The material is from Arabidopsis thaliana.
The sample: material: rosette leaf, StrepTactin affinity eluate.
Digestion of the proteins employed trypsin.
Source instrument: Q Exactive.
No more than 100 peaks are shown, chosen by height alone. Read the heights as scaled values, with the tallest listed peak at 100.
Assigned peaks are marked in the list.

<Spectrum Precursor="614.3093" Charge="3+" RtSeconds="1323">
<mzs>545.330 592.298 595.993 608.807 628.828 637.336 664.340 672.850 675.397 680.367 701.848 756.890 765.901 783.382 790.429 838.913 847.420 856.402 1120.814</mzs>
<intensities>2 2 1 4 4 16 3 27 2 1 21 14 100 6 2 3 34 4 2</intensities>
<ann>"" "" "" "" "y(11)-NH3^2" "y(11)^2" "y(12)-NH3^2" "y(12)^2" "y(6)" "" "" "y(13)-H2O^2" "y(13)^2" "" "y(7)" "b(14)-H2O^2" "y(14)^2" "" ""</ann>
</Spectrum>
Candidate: FYWAPTREDRIGVCK (0.90)
PTMs: none; Chemical formula: C84H125N23O22S; Measured neutral mass: 1839.906 Da; Stretches of unproven order: P5-E8, R10-K15